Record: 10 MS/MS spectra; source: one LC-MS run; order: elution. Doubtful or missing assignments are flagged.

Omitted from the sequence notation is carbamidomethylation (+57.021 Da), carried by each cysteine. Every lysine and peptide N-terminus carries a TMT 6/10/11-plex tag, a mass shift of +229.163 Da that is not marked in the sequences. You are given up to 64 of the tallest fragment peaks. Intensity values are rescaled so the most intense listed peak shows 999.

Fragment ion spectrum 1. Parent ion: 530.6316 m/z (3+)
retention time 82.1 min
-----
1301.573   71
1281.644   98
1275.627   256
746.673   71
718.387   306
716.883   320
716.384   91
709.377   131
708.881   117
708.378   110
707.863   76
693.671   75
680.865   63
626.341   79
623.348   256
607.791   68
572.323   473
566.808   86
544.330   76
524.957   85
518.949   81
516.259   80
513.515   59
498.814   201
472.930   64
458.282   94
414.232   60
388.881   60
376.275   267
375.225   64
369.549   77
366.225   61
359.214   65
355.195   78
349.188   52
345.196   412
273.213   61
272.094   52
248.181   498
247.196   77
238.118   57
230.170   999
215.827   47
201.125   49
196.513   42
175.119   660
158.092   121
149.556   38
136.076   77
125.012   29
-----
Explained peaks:
  175.12 y1 +R
  566.81 y7++
  623.35 y8++ +L
  345.20 b1 +D
  458.28 b2 +L
  572.32 b3 +N
  709.38 b4 +H
  355.20 b4++
  708.38 b8++
  158.09 y1-NH3
  544.33 a3
  524.96 p-NH3+++
  136.08 imm(Y)
  230.17 whole tag
  708.88 b8++ isotope
Peptide matches:
1) DLNHGKYER 0.70

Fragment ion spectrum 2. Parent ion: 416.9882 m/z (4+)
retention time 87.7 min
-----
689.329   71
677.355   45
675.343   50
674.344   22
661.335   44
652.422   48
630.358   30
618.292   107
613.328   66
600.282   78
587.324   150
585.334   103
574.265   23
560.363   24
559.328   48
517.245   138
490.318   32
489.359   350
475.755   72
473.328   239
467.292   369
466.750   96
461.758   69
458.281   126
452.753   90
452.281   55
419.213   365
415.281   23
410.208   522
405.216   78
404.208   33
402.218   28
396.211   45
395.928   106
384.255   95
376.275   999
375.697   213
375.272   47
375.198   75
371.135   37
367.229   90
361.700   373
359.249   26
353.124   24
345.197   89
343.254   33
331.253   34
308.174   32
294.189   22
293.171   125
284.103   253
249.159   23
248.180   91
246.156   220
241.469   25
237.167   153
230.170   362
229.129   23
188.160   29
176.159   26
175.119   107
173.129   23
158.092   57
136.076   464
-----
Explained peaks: no ion series assigned
Peptide matches: unassigned

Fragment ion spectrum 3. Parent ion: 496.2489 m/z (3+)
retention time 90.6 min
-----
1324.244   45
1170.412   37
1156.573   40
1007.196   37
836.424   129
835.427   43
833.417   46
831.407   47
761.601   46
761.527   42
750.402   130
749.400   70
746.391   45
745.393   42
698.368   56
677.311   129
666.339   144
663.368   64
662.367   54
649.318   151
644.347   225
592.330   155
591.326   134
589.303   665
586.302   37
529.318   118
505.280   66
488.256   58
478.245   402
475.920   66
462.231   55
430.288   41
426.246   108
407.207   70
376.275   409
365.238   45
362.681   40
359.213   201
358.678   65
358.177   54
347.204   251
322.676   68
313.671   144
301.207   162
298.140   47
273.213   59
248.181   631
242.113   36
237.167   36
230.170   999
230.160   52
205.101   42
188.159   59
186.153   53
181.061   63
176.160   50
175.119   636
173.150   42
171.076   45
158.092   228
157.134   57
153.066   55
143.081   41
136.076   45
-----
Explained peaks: no ion series assigned
Peptide matches: unassigned

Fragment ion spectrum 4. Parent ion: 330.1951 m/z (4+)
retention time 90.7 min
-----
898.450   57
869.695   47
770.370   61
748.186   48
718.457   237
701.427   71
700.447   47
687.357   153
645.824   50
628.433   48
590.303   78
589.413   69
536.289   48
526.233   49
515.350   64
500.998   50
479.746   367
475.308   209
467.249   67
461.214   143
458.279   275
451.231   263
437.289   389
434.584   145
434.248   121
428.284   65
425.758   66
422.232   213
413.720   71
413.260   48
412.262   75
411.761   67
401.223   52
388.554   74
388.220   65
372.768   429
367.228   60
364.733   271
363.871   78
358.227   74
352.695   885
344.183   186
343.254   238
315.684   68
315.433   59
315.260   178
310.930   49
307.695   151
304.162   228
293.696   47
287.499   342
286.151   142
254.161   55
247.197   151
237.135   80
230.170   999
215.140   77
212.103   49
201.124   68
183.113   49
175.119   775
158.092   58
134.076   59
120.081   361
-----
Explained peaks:
  175.12 y1 +R
  304.16 y2 +E
  451.23 y3 +F
  352.70 y5++ +PR
  287.50 y6+++ +R
  343.25 b1 +L
  458.28 b2 +D
  307.70 b3++ +R
  158.09 y1-NH3
  286.15 y2-H2O
  590.30 y4-NH3
  687.36 y5-NH3
  344.18 y5-NH3++
  422.23 y6-NH3++
  479.75 y7-NH3++
  425.76 b5-NH3++
  315.26 a1
  254.16 internal-RP
  120.08 imm(F)
  230.17 whole tag
Peptide matches:
1) LDRPRFER 0.90

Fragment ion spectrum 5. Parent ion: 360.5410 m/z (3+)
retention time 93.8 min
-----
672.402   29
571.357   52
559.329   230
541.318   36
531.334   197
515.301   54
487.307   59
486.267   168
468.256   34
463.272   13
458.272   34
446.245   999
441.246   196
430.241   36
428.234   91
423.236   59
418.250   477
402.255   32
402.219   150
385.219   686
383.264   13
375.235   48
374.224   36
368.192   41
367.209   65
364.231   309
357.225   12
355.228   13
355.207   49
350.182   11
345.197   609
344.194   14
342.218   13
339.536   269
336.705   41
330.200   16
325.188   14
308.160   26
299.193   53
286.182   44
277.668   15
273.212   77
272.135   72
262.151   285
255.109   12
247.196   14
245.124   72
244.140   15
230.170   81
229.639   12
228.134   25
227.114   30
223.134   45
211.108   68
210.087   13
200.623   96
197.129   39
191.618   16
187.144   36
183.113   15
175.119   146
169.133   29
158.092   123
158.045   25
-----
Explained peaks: no ion series assigned
Peptide matches: none found

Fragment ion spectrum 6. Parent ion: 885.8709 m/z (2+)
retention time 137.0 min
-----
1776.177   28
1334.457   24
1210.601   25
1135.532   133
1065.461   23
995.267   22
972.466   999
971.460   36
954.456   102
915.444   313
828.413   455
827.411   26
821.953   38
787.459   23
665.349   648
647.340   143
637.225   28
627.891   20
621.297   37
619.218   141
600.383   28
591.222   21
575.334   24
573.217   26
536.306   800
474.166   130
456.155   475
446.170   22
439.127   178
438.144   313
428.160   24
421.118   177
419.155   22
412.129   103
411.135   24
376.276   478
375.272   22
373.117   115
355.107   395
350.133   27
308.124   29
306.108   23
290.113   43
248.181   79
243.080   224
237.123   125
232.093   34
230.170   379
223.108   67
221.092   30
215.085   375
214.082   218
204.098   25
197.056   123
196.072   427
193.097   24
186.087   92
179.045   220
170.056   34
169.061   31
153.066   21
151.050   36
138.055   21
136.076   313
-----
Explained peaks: no ion series assigned
Peptide matches: no confident match

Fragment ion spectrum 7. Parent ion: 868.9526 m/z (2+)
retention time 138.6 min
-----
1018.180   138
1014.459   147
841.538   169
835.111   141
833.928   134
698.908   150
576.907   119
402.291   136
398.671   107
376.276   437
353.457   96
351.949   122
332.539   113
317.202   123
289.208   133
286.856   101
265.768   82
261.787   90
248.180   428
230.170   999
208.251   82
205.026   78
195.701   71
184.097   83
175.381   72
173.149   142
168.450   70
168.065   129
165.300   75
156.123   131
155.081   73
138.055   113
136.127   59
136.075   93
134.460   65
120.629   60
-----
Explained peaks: no ion series assigned
Peptide matches: none found

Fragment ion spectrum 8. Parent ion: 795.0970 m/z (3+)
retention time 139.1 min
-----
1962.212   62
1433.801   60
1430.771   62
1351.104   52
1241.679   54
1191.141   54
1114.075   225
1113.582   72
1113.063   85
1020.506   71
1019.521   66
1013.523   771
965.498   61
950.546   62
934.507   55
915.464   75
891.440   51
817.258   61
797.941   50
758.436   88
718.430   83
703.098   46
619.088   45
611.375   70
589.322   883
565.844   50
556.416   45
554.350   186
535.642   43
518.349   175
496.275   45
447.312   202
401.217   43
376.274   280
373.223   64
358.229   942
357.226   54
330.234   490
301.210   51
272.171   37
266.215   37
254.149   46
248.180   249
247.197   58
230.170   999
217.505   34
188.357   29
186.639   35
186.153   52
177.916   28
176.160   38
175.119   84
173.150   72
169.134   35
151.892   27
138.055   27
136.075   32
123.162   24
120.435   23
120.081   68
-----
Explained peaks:
  376.27 y1 +K
  447.31 y2 +A
  518.35 y3 +A
  718.43 y5 +AE
  934.51 y7 +SE
  589.32 y9++ +SR
  915.46 y15++
  1013.52 y17++ +PV
  358.23 b1 +Q
  554.35 b3 +PV
  611.38 b4 +G
  758.44 b5 +F
  330.23 a1
  254.15 internal-PVG
  401.22 internal-PVGF
  120.08 imm(F)
  230.17 whole tag
Peptide matches:
1) QPVGFVSFDSRSEAEAAK 0.95

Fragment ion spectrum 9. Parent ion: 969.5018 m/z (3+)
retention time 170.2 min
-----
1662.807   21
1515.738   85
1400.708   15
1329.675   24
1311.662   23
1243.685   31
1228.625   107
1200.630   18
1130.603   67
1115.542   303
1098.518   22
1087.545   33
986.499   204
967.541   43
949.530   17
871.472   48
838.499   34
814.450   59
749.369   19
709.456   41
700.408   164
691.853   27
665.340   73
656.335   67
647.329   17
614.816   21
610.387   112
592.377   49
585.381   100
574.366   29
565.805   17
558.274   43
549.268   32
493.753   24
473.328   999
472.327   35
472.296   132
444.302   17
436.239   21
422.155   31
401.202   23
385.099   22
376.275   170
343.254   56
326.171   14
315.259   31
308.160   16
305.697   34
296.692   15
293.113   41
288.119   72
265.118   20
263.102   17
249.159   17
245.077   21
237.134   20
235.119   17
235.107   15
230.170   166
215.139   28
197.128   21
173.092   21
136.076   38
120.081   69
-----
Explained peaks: no ion series assigned
Peptide matches: unassigned

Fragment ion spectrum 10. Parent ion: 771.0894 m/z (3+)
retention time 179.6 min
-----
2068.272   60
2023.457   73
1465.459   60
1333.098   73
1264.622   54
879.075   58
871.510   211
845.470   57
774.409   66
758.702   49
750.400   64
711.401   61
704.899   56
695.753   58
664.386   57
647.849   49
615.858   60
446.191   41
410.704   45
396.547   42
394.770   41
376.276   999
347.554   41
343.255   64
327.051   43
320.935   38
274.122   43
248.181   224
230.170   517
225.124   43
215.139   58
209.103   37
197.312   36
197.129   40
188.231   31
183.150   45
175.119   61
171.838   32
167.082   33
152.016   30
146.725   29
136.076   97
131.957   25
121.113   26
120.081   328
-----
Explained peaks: no ion series assigned
Peptide matches: none found

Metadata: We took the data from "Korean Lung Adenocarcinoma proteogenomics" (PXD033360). The sample material stems from Homo sapiens. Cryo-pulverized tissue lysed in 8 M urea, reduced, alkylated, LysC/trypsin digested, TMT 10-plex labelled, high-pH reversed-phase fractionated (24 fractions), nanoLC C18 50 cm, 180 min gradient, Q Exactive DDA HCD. Sample conditions: material: lung tissue; clinical group: never-smoker lung adenocarcinoma without EGFR or ALK alteration; extract: tryptic peptides, high-pH reversed-phase fraction, global proteome; fraction: 18. Enzymatic digestion was performed using trypsin. Fragmentation: HCD; instrument: Q Exactive.